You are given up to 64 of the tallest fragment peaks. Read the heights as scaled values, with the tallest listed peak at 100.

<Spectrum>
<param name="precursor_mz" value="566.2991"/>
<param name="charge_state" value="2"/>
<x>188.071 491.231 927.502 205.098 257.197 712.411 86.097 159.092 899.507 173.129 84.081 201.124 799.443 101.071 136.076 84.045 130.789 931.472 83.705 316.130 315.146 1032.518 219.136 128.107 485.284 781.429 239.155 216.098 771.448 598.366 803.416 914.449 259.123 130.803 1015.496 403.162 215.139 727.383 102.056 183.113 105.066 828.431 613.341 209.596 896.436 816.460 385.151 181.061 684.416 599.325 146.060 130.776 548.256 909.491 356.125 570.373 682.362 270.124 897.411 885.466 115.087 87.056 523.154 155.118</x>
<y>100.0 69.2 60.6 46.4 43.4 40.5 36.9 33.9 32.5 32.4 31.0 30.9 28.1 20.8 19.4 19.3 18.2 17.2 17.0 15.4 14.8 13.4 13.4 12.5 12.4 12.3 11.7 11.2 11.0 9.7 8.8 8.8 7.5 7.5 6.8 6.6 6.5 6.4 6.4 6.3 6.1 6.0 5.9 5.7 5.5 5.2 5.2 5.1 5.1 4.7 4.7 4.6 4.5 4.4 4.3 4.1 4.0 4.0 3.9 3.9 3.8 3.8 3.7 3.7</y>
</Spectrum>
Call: VTQRLNSQW, probability 99%
Calculated mass: 1130.5833 Da
Cleavages seen: 8 of 8
From protein: Ral GTPase-activating protein subunit beta (RALGAPB, Q86X10)
Protein positions: 766-774
Organism: Homo sapiens
Order taken from the database: none
Assignments:
- y1, 205.10
- y6, 803.42
- y7, 931.47
- y8, 1032.52
- b2, 201.12
- b4, 485.28
- b5, 598.37
- b6, 712.41
- b7, 799.44
- b8, 927.50
- y2-18, 315.15
- y2-17, 316.13
- y3-17, 403.16
- y7-17, 914.45
- y8-17, 1015.50
- b2-18, 183.11
- b7-18, 781.43
- b8-18, 909.49
- a2, 173.13
- a5, 570.37
- a6, 684.42
- a7, 771.45
- a8, 899.51
- internal SQ, 216.10
- Q-17 immonium, 84.05
- L/I immonium, 86.10
- N immonium, 87.06
- Q immonium, 101.07
- W immonium, 159.09

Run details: Organism: Homo sapiens. Sample conditions: material: leukemic blasts; clinical group: acute myeloid leukemia; extract: MHC class I peptides. Peptides analyzed as is, no protease digest. Instrument: Q Exactive HF.